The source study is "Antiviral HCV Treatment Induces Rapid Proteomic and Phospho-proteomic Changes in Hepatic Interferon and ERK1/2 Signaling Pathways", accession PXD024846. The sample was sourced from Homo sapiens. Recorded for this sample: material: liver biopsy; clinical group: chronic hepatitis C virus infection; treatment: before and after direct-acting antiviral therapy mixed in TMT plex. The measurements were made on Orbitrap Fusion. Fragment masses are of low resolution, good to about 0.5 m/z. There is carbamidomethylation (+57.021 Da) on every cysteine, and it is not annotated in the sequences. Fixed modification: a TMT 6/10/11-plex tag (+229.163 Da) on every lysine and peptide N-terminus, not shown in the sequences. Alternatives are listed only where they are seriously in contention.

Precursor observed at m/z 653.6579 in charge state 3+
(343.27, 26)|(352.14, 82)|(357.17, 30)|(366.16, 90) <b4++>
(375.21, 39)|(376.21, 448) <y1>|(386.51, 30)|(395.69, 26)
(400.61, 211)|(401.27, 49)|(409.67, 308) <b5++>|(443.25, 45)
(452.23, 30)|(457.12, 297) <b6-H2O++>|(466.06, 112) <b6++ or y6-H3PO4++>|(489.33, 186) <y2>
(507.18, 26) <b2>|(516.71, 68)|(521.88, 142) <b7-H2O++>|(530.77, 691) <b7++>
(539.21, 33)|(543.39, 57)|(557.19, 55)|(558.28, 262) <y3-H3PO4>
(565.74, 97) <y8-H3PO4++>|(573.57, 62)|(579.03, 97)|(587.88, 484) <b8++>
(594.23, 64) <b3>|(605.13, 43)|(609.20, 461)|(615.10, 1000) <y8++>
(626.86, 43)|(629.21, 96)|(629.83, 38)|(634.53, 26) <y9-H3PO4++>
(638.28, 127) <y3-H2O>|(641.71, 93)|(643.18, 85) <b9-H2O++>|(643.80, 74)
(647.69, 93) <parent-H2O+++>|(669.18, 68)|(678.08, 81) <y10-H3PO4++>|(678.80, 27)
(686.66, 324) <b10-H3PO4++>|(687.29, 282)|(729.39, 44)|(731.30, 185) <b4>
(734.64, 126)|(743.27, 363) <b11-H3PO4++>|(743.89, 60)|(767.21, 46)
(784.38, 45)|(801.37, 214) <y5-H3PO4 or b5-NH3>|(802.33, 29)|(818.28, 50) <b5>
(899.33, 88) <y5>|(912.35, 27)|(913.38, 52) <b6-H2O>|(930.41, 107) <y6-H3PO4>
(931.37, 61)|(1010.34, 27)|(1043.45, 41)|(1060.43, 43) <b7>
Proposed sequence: YNSHSLENES[Phospho]IK
Confidence in the match: confident, 99%
Molecular formula: C76[13C]8H134N19[15N]2O30P | Calculated mass: 1957.9552 Da | Mass error: -1.7 ppm | Share of listed intensity explained: 69% | Bonds covered: 8 of 11 | Source protein: Myotubularin (MTM1, Q13496) | Protein positions: 9-20 | Protein's organism: Homo sapiens